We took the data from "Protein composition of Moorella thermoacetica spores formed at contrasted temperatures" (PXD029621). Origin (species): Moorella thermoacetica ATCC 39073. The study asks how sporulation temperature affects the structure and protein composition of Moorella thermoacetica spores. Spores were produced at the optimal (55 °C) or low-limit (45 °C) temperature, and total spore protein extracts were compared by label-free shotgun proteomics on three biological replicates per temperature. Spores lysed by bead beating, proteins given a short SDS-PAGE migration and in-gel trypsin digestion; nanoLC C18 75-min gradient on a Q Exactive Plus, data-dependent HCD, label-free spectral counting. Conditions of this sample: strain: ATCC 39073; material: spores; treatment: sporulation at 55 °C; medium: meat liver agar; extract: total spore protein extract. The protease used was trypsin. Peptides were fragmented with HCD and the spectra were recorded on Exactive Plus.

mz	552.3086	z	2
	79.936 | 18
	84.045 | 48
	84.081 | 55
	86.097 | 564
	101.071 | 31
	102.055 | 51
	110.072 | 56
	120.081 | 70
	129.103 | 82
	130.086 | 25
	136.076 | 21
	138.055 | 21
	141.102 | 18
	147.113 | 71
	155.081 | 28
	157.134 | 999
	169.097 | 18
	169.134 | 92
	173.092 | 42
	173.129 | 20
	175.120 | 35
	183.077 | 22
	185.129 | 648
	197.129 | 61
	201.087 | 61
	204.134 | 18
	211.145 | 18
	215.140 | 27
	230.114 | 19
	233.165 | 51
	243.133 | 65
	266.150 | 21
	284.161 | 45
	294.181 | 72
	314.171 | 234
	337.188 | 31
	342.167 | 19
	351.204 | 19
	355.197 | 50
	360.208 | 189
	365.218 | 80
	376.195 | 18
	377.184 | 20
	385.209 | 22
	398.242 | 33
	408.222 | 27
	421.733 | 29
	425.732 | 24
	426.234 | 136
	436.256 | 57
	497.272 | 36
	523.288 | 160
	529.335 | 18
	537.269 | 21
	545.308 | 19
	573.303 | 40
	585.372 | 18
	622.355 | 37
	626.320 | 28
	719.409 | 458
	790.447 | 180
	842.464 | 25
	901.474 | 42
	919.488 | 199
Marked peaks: y1 +K at 147.11 | y2 +F at 294.18 | y3 +A at 365.22 | y4 +A at 436.26 | y5 +S at 523.29 | y6 +V at 622.36 | y7 +P at 719.41 | y7 2+ at 360.21 | y8 +A at 790.45 | y9 +E at 919.49 | b2 +AL at 185.13 | b3 +E at 314.17 | b4 +A at 385.21 | y1-H2O at 129.10 | y1-NH3 at 130.09 | y7-H2O 2+ at 351.20 | y9-H2O at 901.47 | a2 at 157.13 | int(AP-CO) at 141.10 | int(AP) at 169.10 | int(PV-CO) at 169.13 | int(EA-CO) at 173.09 | int(EA-H2O) at 183.08 | int(PV) at 197.13 | int(EA) at 201.09 | int(LE-CO) at 215.14 | int(SAA) at 230.11 | int(LE) at 243.13 | int(PVS-H2O) at 266.15 | int(PVS) at 284.16 | int(APVS) at 355.20 | int(SAAF) at 377.18 | int(PVSAA) at 426.23 | int(PVSAAF) at 573.30 | Imm-E-H2O at 84.05 | Imm-K-NH3 at 84.08 | Imm-L/I at 86.10 | Imm-E at 102.06 | Imm-F at 120.08
Proposed peptide: ALEAPVSAAFK
Confidence: confident
Runners-up: none
Formula: C51H82N12O15
Precursor error: +0.4 ppm
Intensity explained: 89%
Bonds covered: 9 of 10
From protein: Pyruvate:ferredoxin oxidoreductase (Moth_0064, Q2RMD6)
Location: 894-904
Stretches of unproven order: A1-L2